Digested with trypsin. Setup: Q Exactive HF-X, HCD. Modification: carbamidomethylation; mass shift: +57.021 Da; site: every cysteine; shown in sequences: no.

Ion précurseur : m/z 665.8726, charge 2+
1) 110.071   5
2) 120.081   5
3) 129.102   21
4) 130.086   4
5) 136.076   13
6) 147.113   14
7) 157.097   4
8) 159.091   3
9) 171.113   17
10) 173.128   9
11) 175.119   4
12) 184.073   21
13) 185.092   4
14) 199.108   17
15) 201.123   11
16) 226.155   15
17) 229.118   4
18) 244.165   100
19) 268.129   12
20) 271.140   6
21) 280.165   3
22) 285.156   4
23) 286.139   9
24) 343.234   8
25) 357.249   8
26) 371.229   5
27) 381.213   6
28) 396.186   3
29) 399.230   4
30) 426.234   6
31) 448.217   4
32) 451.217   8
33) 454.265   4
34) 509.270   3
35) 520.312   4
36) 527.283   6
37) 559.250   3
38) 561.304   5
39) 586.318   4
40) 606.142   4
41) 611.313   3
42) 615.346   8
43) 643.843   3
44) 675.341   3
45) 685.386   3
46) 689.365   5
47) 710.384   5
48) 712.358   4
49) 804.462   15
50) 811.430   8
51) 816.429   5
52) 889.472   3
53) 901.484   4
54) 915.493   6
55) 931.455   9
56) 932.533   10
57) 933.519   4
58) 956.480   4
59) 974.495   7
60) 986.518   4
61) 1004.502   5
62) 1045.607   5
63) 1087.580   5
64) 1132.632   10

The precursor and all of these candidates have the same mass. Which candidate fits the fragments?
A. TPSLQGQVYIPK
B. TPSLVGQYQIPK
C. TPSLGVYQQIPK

A: TPSLQGQVYIPK. Matching b and y ions: 15 for A, 12 for B and 12 for C.

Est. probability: 0.99
Fragment ions:
  129.102 y1-H2O
  130.086 y1-NH3
  136.076 imm Y
  147.113 y1
  157.097 int. PS-CO
  171.113 a2
  173.128 int. SL-CO
  185.092 int. PS
  199.108 b2
  201.123 int. SL
  226.155 y2-H2O
  244.165 y2
  268.129 b3-H2O
  285.156 int. GQV
  286.139 b3
  357.249 y3
  381.213 b4-H2O
  426.234 int. PSLQ
  448.217 int. GQVY
  509.270 b5-H2O
  520.312 y4
  527.283 b5
  611.313 int. PSLQGQ
  615.346 y11²⁺
  712.358 b7
  804.462 y7
  811.430 b8
  915.493 y8-NH3
  956.480 b9-H2O
  974.495 b9
  1045.607 y9
  1087.580 b10
  1132.632 y10